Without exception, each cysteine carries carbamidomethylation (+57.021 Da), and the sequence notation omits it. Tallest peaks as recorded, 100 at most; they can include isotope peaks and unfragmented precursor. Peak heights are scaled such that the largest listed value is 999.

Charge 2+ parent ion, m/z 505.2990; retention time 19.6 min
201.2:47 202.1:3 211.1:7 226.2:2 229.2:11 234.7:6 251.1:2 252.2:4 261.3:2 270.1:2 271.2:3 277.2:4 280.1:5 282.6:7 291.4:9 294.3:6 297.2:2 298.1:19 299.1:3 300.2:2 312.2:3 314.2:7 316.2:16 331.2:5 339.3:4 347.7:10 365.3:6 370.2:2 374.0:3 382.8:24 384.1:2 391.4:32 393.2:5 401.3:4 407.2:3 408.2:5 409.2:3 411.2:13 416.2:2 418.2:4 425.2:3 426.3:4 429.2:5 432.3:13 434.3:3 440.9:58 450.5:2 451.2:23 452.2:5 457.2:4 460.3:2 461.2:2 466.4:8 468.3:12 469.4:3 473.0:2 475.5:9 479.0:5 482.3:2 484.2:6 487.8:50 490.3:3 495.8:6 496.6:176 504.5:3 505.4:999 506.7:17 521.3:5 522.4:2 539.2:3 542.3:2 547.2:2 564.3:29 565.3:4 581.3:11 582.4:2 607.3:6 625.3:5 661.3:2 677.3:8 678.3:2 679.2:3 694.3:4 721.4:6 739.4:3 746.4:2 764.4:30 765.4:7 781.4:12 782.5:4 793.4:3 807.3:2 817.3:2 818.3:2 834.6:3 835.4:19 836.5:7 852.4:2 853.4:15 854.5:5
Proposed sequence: EVSIIHRR [confident, 99%]
Calculated monoisotopic mass: 1008.5829 Da; Cleavages seen: 7 of 7; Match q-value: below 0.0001; Protein: Ferredoxin--NADP reductase 2 (yumC, O05268); Location: 179-186; Taxon: Bacillus subtilis; Residues the ladder does not order: none
Ions assigned: 201.2 = a2; 211.1 = b2-H2O; 229.2 = b2; 298.1 = b3-H2O; 314.2 = y2-NH3; 316.2 = b3; 331.2 = y2; 391.4 = y6 2+; 411.2 = b4-H2O; 429.2 = b4; 440.9 = y7 2+; 451.2 = y3-NH3; 452.2 = y3-NH3 iso1; 468.3 = y3; 469.4 = y3 iso1; 496.6 = precursor-H2O 2+; 564.3 = y4-NH3; 565.3 = y4-NH3 iso1; 581.3 = y4; 582.4 = y4 iso1; 694.3 = y5; 764.4 = y6-NH3; 765.4 = y6-NH3 iso1; 781.4 = y6; 782.5 = y6 iso1; 835.4 = b7; 836.5 = b7 iso1

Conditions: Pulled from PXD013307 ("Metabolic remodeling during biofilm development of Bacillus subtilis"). Biological source: Bacillus subtilis subsp. subtilis NCIB 3610 = ATCC 6051 = DSM 10. Recorded for this sample: strain: NCIB 3610; material: pellicle biofilm cells; time: 28 h. Protein digestion was performed with trypsin. Precursor fragmentation: HCD. Fragment tolerance: 0.5 m/z.